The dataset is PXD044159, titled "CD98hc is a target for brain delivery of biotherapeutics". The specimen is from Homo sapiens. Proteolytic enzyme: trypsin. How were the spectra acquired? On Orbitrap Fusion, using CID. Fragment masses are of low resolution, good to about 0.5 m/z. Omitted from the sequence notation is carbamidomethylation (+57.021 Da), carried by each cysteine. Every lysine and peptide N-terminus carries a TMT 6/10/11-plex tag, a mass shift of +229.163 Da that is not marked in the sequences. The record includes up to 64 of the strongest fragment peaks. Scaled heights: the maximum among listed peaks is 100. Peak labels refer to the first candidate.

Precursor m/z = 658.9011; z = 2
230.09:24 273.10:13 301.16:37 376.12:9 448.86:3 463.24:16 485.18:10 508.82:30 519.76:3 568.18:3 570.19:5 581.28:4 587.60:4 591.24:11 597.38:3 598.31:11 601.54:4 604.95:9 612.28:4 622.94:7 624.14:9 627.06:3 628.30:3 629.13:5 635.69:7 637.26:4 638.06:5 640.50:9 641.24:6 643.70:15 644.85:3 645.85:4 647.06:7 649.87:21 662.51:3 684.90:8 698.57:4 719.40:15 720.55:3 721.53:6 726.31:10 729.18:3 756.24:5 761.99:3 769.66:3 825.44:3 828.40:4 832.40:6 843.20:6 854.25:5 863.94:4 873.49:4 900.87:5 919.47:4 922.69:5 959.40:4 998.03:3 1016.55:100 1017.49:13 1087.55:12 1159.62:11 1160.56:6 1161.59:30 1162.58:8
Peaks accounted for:
- 376.12: y(1)
- 463.24: y(2)
- 591.24: y(3)
- 719.40: y(5)
- 832.40: y(6)
- 919.47: y(7)
- 1016.55: y(8)
- 508.82: y(8)++
- 301.16: b(1)
- 485.18: b(3)
- 598.31: b(4)
- 726.31: b(6)
- 637.26: b(5)-H2O
- 273.10: a(1)
- 649.87: p-H2O++
- 720.55: y(5) isotope
- 1017.49: y(8) isotope
Suggested sequence: APSLGAQSK
Confidence: near certain
Not ruled out: none found
Mass error: +0.8 ppm
Matched intensity: 52%
Backbone bonds with an ion: 7 of 8
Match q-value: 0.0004
Neutral mass: 1315.788 Da